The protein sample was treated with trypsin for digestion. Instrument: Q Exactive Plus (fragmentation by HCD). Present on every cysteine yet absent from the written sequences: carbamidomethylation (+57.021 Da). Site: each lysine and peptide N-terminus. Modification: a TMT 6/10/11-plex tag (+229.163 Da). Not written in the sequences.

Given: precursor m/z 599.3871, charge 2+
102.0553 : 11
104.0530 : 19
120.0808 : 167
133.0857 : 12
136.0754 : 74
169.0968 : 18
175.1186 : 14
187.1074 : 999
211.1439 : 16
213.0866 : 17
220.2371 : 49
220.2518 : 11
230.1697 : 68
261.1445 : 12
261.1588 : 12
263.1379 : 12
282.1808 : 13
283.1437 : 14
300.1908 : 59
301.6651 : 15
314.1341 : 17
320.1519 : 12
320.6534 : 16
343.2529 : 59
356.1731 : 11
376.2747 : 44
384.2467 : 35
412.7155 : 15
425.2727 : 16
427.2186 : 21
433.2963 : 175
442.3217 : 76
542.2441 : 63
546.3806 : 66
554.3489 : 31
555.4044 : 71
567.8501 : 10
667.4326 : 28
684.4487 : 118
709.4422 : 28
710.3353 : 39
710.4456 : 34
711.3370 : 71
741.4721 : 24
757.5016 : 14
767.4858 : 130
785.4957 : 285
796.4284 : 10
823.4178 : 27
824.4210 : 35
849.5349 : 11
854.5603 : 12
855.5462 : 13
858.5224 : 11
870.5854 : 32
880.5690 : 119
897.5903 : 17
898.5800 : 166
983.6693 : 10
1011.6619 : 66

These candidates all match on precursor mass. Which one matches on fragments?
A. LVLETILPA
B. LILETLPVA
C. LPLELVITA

The peptide is LVLETILPA (A).

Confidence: high
Fragment ions: 187.1074: y2, 300.1908: y3, 343.2529: b1, 442.3217: b2, 555.4044: b3, 684.4487: b4, 785.4957: b5, 898.5800: b6, 1011.6619: b7, 169.0968: y2-H2O, 282.1808: y3-H2O, 767.4858: b5-H2O, 880.5690: b6-H2O, 757.5016: a5, 870.5854: a6, 983.6693: a7, 211.1439: int. LP, 425.2727: int. TILP, 102.0553: imm E, 230.1697: intact tag